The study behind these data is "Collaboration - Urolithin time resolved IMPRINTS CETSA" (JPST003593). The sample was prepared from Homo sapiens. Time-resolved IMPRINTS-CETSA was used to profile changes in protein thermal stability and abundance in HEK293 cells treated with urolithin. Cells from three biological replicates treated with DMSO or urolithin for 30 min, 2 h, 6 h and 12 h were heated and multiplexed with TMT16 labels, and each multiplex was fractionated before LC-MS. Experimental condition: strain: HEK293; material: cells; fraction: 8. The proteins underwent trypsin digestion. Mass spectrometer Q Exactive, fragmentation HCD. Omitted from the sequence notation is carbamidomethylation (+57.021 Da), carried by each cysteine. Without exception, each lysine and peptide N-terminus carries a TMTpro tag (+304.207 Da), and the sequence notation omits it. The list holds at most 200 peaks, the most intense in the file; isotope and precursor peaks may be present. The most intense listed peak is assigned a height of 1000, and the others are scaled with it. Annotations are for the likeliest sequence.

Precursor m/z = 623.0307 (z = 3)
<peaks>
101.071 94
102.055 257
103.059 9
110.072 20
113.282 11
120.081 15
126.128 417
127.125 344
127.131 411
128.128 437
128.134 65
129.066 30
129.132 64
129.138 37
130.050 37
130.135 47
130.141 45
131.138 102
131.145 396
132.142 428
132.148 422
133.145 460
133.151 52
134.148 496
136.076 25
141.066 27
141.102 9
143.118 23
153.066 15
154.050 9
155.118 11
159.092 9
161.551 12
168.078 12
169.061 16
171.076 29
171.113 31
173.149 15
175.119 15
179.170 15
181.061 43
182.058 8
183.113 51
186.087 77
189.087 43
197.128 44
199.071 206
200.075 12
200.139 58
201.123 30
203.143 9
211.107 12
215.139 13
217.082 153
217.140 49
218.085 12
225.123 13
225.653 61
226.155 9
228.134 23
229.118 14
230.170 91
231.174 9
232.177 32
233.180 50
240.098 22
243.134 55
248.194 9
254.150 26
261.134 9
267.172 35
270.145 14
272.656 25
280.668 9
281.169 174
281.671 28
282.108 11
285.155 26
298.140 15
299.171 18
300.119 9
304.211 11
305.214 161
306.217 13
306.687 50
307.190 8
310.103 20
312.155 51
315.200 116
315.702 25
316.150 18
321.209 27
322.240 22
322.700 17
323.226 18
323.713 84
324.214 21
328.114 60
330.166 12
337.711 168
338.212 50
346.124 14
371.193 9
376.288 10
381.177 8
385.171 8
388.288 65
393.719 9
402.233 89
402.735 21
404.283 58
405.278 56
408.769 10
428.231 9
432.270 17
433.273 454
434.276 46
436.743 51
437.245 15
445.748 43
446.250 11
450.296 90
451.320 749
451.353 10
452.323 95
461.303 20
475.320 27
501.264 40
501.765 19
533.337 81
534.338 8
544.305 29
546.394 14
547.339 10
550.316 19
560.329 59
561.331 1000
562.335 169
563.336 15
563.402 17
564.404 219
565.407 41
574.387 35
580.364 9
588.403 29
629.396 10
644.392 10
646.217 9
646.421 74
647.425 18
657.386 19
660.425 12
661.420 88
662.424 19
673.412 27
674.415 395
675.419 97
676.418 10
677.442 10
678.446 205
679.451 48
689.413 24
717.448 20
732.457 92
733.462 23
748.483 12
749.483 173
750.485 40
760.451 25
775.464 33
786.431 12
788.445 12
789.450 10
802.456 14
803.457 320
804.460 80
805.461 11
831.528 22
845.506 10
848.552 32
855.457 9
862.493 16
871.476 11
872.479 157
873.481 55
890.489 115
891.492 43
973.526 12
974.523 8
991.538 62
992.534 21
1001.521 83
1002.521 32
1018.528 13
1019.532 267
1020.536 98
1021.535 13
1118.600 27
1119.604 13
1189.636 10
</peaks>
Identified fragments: 451.320 y_1 +K, 564.404 y_2 +L, 678.446 y_3 +N, 749.483 y_4 +A, 848.552 y_5 +V, 433.273 b_1 +Q, 561.331 b_2 +Q, 674.415 b_3 +I, 803.457 b_4 +E, 890.489 b_5 +S, 1019.532 b_6 +E, 1118.600 b_7 +V, 1189.636 b_8 +A, 546.394 y_2-18, 661.420 y_3-17, 732.457 y_4-17, 831.528 y_5-17, 544.305 b_2-17, 657.386 b_3-17, 786.431 b_4-17, 872.479 b_5-18, 1001.521 b_6-18, 405.278 a_1, 533.337 a_2, 646.421 a_3, 775.464 a_4, 862.493 a_5, 991.538 a_6, 143.118 int(VA-28), 171.113 int(VA), 186.087 int(AN), 189.087 int(ES-28), 199.071 int(ES-18), 200.139 int(NL-28), 201.123 int(EV-28), 211.107 int(EV-18), 215.139 int(IE-28), 217.082 int(ES), 225.123 int(IE-18), 228.134 int(NL), 229.118 int(EV), 243.134 int(IE), 285.155 int(VAN), 298.140 int(SEV-18), 299.171 int(ANL), 312.155 int(IES-18), 316.150 int(SEV), 328.114 int(ESE-18), 330.166 int(IES), 346.124 int(ESE), 371.193 int(QIE), 101.071 Q immonium, 102.055 E immonium, 305.214 intact tag, 126.128 tag reporter, 127.125 tag reporter, 127.131 tag reporter, 128.128 tag reporter, 128.134 tag reporter, 129.132 tag reporter, 129.138 tag reporter, 130.135 tag reporter, 130.141 tag reporter, 131.138 tag reporter, 131.145 tag reporter, 132.142 tag reporter, 132.148 tag reporter, 133.145 tag reporter, 133.151 tag reporter, 134.148 tag reporter, 103.059 E immonium 13C, 200.075 int(ES-18) 13C, 218.085 int(ES) 13C, 306.217 intact tag 13C, 434.276 b_1 13C, 452.323 y_1 13C, 534.338 a_2 13C, 562.335 b_2 13C, 563.336 b_2 13C2, 565.407 y_2 13C, 647.425 a_3 13C, 662.424 y_3-17 13C, 675.419 b_3 13C, 676.418 b_3 13C2, 679.451 y_3 13C, 733.462 y_4-17 13C, 750.485 y_4 13C, 804.460 b_4 13C, 805.461 b_4 13C2, 873.481 b_5-18 13C, 891.492 b_5 13C, 992.534 a_6 13C, 1002.521 b_6-18 13C, 1020.536 b_6 13C, 1021.535 b_6 13C2, 1119.604 b_7 13C
Candidate: QQIESEVANLK
Conf.: firm
Other contenders: none
Modified residues: only the fixed ones
Chemical formula: C69[13C]14H141N17[15N]4O26
Precursor error: -0.3 ppm
Intensity explained: 80%
Backbone bonds with an ion: 10 of 10
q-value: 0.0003
Protein match: COP9 signalosome complex subunit 7a (COPS7A, Q9UBW8)
Protein positions: 207-217
Measured neutral mass: 1866.070 Da
Order not fixed by the main ion series: none